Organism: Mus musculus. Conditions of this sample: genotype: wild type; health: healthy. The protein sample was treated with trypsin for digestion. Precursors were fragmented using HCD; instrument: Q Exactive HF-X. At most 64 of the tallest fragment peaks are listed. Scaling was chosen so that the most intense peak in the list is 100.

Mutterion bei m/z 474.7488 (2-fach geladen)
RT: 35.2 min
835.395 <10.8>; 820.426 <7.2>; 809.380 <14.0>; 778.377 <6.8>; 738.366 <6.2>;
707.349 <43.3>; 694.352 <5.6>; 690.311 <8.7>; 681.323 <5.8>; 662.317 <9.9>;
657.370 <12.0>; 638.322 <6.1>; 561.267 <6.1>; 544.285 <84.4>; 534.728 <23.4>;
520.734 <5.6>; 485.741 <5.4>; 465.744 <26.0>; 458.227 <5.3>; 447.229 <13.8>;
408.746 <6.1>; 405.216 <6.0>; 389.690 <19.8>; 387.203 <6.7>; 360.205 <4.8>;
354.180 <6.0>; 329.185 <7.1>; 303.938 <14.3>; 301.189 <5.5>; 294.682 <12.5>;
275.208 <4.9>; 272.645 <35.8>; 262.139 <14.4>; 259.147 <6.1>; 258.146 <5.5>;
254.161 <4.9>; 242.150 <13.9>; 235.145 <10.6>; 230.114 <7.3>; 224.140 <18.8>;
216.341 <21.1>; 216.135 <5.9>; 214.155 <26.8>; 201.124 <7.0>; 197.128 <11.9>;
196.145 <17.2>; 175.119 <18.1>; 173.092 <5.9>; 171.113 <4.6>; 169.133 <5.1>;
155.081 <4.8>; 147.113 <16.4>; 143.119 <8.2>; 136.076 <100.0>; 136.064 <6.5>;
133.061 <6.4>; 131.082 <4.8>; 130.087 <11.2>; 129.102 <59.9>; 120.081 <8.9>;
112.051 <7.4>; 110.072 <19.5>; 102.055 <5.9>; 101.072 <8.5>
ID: QLYPSGQR, 99%
Mods: none
Formula: C41H65N13O13
Calculated mass: 947.4825 Da
Intensity explained: 47%
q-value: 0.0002
Protein: Malonate--CoA ligase ACSF3, mitochondrial (Acsf3, Q3URE1)
Position in protein: 570-577
Taxon: Mus musculus
Order not shown by the fragments: G6-Q7
Assignments:
ion	m/z
a1	101.072
Imm-Y	136.076
y1	175.119
a2	214.155
b2-H2O	224.140
b2	242.150
y5++	272.645
y6++	354.180
y3	360.205
b3-H2O	387.203
b3	405.216
y4	447.229
prec-H2O++	465.744
y5	544.285
y6-NH3	690.311
y6	707.349
y7	820.426